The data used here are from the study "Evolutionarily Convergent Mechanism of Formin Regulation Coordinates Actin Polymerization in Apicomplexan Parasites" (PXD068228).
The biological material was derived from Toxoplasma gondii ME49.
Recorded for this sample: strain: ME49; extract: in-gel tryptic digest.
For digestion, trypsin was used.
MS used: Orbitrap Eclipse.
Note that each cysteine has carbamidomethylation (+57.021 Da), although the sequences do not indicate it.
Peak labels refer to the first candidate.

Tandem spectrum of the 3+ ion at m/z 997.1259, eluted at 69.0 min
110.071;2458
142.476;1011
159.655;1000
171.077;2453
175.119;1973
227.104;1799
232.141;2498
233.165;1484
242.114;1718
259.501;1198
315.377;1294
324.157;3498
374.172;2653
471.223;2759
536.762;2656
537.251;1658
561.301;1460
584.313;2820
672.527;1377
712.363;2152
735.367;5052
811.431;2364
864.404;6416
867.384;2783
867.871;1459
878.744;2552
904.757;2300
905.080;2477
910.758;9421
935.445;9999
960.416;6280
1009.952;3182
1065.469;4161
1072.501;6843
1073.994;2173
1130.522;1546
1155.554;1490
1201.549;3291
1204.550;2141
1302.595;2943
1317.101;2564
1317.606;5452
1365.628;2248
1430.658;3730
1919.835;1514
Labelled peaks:
ion	m/z
y1 +R	175.119
y2 +G	232.141
y5 +SLE	561.301
y7 +SS	735.367
y8 +E	864.404
y9 +A	935.445
y10 +H	1072.501
y10^2+	536.762
y11 +E	1201.549
y12 +T	1302.595
y17^2+	867.384
y19 +GE	1919.835
y19^2+	960.416
y20^2+ +V	1009.952
y22^2+ +IQ	1130.522
y25^2+ +PEF	1317.101
y26^2+ +P	1365.628
y26^3+	910.758
y21-NH3^2+	1065.469
b2-H2O	171.077
b3-H2O	242.114
int(PE)	227.104
int(PPE)	324.157
int(PEF)	374.172
int(PPEF)	471.223
int(PPEFI)	584.313
int(PPEFIQ)	712.363
Imm-H	110.071
y25^2+ isotope	1317.606
ID: TSAPPEFIQVGESSEGATEHAESSSLEGR (99%)
PTMs: none | Formula: C124H193N35O51 | Monoisotopic mass: 2988.3585 Da | Precursor error: -0.9 ppm | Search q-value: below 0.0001 | From protein: ubiquitinyl hydrolase 1 (TGME49_246090, A0A125YZJ4) | Protein positions: 545-573 | Organism: Toxoplasma gondii | Residues whose order the peaks leave open: T1-A3, P5-F7, I8-Q9, G11-E12, S13-A17, S25-E27